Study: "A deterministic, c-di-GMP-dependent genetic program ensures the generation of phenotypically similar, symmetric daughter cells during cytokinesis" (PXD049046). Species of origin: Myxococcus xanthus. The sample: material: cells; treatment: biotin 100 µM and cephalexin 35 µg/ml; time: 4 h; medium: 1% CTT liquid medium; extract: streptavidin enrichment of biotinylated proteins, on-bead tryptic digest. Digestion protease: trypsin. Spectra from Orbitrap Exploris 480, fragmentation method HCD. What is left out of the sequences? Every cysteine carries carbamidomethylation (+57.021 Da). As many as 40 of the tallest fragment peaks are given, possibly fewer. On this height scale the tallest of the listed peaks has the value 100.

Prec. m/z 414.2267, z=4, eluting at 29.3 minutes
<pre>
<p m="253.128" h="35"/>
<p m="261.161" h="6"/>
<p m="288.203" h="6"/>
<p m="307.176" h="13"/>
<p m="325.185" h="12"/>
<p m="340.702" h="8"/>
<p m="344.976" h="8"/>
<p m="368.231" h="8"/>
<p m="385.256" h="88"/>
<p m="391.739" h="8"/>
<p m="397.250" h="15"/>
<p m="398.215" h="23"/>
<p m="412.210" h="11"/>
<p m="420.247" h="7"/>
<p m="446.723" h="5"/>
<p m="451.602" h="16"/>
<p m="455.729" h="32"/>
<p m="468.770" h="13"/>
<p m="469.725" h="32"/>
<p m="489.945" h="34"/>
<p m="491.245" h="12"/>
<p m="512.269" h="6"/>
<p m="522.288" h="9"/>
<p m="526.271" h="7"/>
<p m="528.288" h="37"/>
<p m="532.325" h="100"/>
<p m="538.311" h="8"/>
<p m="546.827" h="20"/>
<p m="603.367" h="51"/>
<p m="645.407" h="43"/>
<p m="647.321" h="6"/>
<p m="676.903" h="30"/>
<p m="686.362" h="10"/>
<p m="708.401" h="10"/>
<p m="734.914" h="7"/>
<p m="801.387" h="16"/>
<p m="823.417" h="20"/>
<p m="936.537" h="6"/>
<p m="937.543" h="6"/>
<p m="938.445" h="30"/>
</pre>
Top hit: ADDFLRPGHIFPLR
Conf.: 99%
Modifications: none
Chemical formula: C77H116N22O19
Calculated monoisotopic mass: 1652.8787 Da
Precursor error: -0.6 ppm
Matched intensity: 60%
Bonds covered: 12 of 13
Protein match: 3,4-dihydroxy-2-butanone 4-phosphate synthase (ribB, A0AAE6G099)
Protein positions: 132-145
Organism: Myxococcus xanthus
Measured neutral mass: 1652.878 Da
Residues whose order the peaks leave open: L13-R14
Identified fragments:
m/z 261.161: internal-FL
m/z 288.203: y2
m/z 368.231: y3-NH3
m/z 385.256: y3
m/z 391.739: y6++
m/z 420.247: y7++
m/z 451.602: y11+++
m/z 468.770: y8++
m/z 489.945: y12+++
m/z 528.288: y13+++
m/z 532.325: y4
m/z 538.311: y9-NH3++
m/z 546.827: y9++
m/z 603.367: y10++
m/z 645.407: y5
m/z 676.903: y11++
m/z 936.537: y8
m/z 937.543: y8 13C